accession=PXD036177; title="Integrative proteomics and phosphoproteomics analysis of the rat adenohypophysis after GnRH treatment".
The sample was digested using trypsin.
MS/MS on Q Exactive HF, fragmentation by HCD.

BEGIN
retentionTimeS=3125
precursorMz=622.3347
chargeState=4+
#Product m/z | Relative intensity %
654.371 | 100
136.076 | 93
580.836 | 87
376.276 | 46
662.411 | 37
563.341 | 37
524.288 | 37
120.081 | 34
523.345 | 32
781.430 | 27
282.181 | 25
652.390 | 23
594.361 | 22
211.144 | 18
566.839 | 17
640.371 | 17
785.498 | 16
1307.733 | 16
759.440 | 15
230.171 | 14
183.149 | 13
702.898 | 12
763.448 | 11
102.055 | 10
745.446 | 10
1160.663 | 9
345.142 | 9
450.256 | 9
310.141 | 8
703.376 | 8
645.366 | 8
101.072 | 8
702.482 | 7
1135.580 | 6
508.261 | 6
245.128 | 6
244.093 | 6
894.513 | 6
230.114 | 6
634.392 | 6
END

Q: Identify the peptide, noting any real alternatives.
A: {"[TMT6plex]-GYLVTQDELDQTLEEFK[TMT6plex]": "very high"}

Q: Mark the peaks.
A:
m/z 136.076: imm(Y)
m/z 376.276: y1
m/z 662.411: b4
m/z 563.341: b3
m/z 120.081: imm(F)
m/z 523.345: y2
m/z 781.430: y4
m/z 652.390: y3
m/z 230.171: intact tag
m/z 102.055: imm(E)
m/z 745.446: b5-H2O
m/z 345.142: int(TQD)
m/z 450.256: b2
m/z 101.072: imm(Q)
m/z 1135.580: b8
m/z 244.093: int(QD)
m/z 894.513: y5
m/z 230.114: int(TQ)

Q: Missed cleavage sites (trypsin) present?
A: None.

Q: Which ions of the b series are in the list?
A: b2, b3, b4 and b8.

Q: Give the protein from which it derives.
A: DNA-directed RNA polymerases I, II, and III subunit RPABC1 (Polr2e, B0BNE2), residues 25 to 41 (not unique: other genes encoding it, 1).